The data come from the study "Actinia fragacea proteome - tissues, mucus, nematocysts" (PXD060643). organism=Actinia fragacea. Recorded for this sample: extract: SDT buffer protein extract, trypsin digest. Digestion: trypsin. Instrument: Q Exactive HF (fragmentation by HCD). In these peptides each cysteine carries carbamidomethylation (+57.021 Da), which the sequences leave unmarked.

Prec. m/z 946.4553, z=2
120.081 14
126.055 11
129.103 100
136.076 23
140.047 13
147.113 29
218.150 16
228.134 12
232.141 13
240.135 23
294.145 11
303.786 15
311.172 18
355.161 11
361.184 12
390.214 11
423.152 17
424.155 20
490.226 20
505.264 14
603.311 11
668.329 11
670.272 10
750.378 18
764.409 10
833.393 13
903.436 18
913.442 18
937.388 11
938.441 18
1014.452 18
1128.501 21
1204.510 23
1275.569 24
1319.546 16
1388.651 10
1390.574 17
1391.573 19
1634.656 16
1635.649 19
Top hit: unknown
Precursor neutral mass: 1890.896 Da